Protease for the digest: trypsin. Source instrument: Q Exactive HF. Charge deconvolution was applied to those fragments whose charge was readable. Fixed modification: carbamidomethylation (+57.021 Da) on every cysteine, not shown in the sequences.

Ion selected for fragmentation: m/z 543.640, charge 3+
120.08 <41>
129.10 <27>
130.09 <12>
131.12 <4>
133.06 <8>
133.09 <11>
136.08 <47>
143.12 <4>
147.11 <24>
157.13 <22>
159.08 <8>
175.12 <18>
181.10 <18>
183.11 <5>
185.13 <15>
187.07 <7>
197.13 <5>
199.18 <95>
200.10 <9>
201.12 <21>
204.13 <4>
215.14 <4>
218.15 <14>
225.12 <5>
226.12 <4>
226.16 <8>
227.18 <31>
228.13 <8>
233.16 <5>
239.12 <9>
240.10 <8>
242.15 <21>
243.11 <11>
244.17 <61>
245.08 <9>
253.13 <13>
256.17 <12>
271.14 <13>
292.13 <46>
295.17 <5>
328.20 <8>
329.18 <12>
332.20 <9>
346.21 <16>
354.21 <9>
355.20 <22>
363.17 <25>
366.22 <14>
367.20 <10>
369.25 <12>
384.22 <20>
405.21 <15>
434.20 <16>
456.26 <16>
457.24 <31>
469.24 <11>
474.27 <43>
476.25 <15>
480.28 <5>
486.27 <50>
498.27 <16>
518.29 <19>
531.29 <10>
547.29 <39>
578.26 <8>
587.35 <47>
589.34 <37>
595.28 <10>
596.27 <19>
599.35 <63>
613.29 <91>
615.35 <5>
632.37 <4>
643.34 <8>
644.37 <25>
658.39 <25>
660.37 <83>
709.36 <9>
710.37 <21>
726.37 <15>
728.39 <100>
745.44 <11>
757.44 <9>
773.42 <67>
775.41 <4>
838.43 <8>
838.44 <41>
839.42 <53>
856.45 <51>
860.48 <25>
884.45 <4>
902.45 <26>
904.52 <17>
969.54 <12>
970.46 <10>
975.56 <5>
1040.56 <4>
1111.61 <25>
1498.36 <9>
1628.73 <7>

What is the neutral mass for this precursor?
Neutral mass: 1627.898 Da; formula: (m/z − 1.00728) × 3.

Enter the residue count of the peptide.
14 residues.

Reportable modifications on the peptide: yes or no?
No modifications to list.

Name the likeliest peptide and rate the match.
LIYQAALQELNQPK, high, 99%

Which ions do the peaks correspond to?
y1-H2O (129.10) | y1-NH3 (130.09) | imm Y (136.08) | y1 (147.11) | internal-AL-CO (157.13) | internal-AL (185.13) | a2 (199.18) | internal-QA (200.10) | internal-QP (226.12) | y2-H2O (226.16) | b2 (227.18) | internal-LN (228.13) | internal-LQ (242.15) | internal-NQ (243.11) | y2 (244.17) | internal-AAL (256.17) | internal-QAA (271.14) | internal-YQ (292.13) | y3-H2O (354.21) | y3-NH3 (355.20) | internal-YQA (363.17) | internal-QAAL (384.22) | internal-IYQ (405.21) | internal-YQAA (434.20) | y4-NH3 (469.24) | internal-IYQA (476.25) | y4 (486.27) | b4 (518.29) | b5 (589.34) | y5 (599.35) | a6 (632.37) | b6-NH3 (643.34) | b6 (660.37) | y6 (728.39) | y7-H2O (838.44) | y7-NH3 (839.42) | y7 (856.45) | y8 (969.54) | y10 (1111.61)

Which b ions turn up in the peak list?
b2, b4, b5 and b6.

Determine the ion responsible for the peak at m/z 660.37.
The ion b6 gives the peak at m/z 660.37; it corresponds to the first 6 residues (LIYQAA), charge 1+.